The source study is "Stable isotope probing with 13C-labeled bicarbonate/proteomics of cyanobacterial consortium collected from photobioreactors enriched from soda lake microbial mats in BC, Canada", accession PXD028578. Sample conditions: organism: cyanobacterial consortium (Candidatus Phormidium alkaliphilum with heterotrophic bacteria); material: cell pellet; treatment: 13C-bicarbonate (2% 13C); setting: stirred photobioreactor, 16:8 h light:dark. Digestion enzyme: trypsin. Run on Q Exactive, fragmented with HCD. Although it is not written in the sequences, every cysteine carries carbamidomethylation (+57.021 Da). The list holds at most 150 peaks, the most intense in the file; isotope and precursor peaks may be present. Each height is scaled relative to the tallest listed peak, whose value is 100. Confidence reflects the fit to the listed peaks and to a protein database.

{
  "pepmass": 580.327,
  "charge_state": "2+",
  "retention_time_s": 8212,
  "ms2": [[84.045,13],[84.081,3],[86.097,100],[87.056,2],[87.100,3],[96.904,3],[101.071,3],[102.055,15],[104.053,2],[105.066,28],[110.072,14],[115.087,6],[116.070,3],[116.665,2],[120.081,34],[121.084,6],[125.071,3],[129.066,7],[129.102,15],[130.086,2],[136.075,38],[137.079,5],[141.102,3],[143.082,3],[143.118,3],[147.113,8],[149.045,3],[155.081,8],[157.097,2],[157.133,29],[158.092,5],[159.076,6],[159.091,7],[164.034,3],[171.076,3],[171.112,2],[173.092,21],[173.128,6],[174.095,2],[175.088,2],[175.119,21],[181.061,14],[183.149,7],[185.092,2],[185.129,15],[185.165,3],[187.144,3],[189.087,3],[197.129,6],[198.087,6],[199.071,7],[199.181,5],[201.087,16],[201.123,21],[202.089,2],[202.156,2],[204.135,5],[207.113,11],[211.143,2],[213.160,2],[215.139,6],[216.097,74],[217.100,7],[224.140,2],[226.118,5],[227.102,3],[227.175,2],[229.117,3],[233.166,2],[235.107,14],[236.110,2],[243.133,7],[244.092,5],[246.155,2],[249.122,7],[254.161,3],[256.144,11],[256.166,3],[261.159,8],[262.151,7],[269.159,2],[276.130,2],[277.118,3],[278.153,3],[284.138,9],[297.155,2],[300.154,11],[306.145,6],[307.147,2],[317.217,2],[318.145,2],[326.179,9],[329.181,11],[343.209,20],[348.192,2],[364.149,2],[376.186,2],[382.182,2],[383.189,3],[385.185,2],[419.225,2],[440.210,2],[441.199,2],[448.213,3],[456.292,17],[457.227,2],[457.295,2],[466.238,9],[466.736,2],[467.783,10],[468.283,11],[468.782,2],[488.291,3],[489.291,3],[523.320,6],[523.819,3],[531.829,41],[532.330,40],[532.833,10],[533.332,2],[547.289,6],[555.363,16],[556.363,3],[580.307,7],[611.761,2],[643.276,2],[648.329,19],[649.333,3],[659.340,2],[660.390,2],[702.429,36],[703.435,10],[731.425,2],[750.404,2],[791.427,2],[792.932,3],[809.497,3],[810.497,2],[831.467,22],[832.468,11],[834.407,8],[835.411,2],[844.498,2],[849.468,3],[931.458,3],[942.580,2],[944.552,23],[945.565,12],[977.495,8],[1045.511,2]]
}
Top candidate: SQLEFVIPAR
Estimated confidence: secure, 99%
Alternatives: none close
PTMs: none
Elemental formula: C53H86N14O15
Theoretical neutral mass: 1158.6397 Da
Intensity explained: 39%
Bonds covered: 8 of 9
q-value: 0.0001
What each peak is: 86.097 imm(L/I), 216.097 b2, 702.429 y6, 120.081 imm(F), 944.552 y8, 831.467 y7, 175.119 y1, 343.209 y3, 456.292 y4, 555.363 y5, 102.055 imm(E), 84.045 imm(E-H2O), 832.468 y7 isotope, 329.181 b3, 703.435 y6 isotope, 326.179 y3-NH3, 217.100 b2 isotope, 199.071 b2-NH3, 121.084 imm(F) isotope, 198.087 b2-H2O, 158.092 y1-NH3, 87.100 imm(L/I) isotope, 101.071 imm(Q), 556.363 y5 isotope, 441.199 b4-NH3, 440.210 b4-H2O, 246.155 y2, 376.186 internal-EFV, 457.295 y4 isotope